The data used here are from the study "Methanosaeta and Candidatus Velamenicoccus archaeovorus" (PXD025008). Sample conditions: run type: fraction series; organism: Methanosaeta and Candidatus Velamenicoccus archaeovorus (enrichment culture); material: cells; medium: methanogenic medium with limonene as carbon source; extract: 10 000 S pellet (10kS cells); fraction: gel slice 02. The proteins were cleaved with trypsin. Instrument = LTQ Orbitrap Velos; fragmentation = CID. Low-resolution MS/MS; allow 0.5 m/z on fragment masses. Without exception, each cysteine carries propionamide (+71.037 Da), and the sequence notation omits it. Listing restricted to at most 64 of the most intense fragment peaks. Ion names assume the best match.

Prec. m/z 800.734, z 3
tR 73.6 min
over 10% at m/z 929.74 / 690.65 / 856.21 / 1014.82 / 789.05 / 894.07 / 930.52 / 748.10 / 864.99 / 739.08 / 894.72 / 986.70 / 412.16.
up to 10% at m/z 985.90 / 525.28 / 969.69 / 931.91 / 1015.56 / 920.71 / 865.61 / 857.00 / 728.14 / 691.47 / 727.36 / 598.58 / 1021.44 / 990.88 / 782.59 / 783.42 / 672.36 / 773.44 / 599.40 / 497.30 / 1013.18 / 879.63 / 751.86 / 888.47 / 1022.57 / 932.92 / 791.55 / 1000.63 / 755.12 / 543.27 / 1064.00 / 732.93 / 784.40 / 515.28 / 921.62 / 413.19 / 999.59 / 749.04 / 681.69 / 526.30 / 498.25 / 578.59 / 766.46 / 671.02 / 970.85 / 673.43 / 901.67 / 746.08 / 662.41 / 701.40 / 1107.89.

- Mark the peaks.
  * 412.16 = b4-H2O
* 413.19 = b4-H2O isotope
* 525.28 = b5-H2O
* 526.30 = b5-H2O isotope
* 543.27 = b5
* 598.58 = y10++
* 672.36 = b6-H2O
* 673.43 = b6-H2O isotope
* 690.65 = y12++
* 739.08 = y13-H2O++ or y19+++
* 748.10 = y13++
* 773.44 = b7-H2O
* 791.55 = b7
* 856.21 = y15++
* 888.47 = b8-H2O
* 929.74 = y16++
* 969.69 = y8
* 970.85 = y8 isotope
* 985.90 = y17++
* 1000.63 = b18++
* 1014.82 = y18++
* 1021.44 = b9
* 1022.57 = b9 isotope

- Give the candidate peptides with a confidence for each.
  1. EGWGLFTDDPSPEDRVPTLLR | 0.99

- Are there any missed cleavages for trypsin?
  Cleavage did not occur after R15; the total is 1.

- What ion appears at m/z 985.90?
  The signal at m/z 985.90 is annotated y17++: the last 17 residues (LFTDDPSPEDRVPTLLR), charge 2+.

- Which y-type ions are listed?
  y8, y10, y12, y13, y15, y16, y17 and y18.

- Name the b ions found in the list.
  b5, b7, b9 and b18.